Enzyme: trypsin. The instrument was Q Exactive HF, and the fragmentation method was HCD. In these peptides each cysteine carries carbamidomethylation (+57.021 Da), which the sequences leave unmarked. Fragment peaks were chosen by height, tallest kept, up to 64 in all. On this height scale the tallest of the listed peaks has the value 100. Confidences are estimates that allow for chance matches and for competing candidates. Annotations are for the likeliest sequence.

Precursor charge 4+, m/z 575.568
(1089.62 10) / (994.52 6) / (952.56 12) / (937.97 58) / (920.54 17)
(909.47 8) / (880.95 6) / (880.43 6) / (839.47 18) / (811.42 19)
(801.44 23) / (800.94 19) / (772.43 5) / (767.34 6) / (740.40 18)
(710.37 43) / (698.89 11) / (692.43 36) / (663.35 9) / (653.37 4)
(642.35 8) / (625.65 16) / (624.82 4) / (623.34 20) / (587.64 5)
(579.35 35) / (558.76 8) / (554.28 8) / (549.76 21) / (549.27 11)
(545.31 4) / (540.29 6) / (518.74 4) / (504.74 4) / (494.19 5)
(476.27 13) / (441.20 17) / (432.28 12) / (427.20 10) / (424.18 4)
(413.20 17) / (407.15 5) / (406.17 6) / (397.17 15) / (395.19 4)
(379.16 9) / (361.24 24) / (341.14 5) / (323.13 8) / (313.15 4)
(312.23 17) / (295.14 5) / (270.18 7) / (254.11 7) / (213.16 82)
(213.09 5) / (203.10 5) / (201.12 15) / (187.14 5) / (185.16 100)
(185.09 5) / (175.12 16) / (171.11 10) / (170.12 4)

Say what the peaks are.
175.12 y1+
427.20 y3+
540.29 y4+
653.37 y5+
740.40 y6+
839.47 y7+
952.56 y8+
1089.62 y9+
545.31 y9++
642.35 y11++
698.89 y12++
772.43 y13++
800.94 y14++
880.95 y15++
587.64 y15+++
909.47 y16++
937.97 y17++
625.65 y17+++
994.52 y18++
663.35 y18+++
213.16 b2+
312.23 b3+
185.16 a2+
171.11 int(IG)
201.12 int(SL)
270.18 int(VIG)
801.44 y14++ M+1

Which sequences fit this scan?
VLVIGGCGFLGHHIVSLLHDR
Certainty: almost certain, 99%

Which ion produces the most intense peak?
The ion at m/z 185.16 is a2+, corresponding to the first 2 residues (VL), charge 1+, minus CO.

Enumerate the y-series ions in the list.
y1, y3, y4, y5, y6, y7, y8, y9, y11, y12, y13, y14, y15, y16, y17 and y18.